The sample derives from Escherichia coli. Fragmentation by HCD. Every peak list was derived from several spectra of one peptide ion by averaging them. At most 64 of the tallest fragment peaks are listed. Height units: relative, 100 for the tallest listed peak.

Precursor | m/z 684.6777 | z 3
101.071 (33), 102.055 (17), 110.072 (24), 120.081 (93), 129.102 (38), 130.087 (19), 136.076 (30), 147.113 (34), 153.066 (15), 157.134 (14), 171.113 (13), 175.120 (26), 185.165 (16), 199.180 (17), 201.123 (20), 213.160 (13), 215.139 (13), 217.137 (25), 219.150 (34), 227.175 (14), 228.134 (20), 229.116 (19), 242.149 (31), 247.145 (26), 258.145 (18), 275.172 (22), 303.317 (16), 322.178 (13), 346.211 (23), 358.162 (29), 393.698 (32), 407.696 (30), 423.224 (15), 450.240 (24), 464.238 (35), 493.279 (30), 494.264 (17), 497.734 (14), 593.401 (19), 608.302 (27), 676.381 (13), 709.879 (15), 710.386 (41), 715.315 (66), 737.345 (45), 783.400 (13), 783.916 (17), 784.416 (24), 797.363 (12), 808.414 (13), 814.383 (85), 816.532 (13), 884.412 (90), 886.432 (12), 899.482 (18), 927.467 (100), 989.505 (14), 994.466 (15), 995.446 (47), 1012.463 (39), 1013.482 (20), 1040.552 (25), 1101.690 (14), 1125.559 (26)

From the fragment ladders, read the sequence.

In neutral form, the 3+ precursor at m/z 684.6777 has a mass of 2051.011 Da.

Reading the y ions from the C-terminus, with water plus a proton (19.018) as the start:
y1 147.113: +128.095 = K
y2 275.172: +128.059 = Q
y3 346.211: +71.039 = A
y4 493.279: +147.068 = F
y5 608.302: +115.023 = D
y6 737.345: +129.043 = E
y7 884.412: +147.067 = F
y8 1012.463: +128.051 = Q
y9 1125.559: +113.096 = L/I
Beyond the last y ion, up to the whole peptide (MH+): 926.46 = a gap that this step does not resolve

Beginning at a proton (1.007), read the b ions from the N-terminus:
b ion 715.315: +714.308 = a gap that this step does not resolve
b ion 814.383: +99.068 = V
b ion 927.467: +113.084 = L/I
b ion 1040.552: +113.085 = L/I

Sequence with mass gaps: <714.308>VLLQFEDFAQK. I and L are not distinguished.

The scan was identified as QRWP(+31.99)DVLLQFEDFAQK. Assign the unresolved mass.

Gap 714.308 -> QRWP(+31.99)D (714.309)
Its calculated mass is 2051.011 Da, and the precursor gives 2051.011.

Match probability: 99%
Assigned peaks:
147.113	y1
275.172	y2
346.211	y3
493.279	y4
247.145	y4^2+
608.302	y5
737.345	y6
884.412	y7
1012.463	y8
1125.559	y9
715.315	b5
358.162	b5^2+
814.383	b6
407.696	b6^2+
927.467	b7
464.238	b7^2+
1040.552	b8
129.102	y1-18
130.087	y1-17
258.145	y2-17
994.466	y8-18
995.446	y8-17
497.734	y8-18^2+
797.363	b6-17
101.071	a1
899.482	a7
185.165	int(VL-28)
199.180	int(LL-28)
213.160	int(VL)
227.175	int(LL)
242.149	int(LQ)
102.055	imm E
120.081	imm F
1013.482	y8 isotope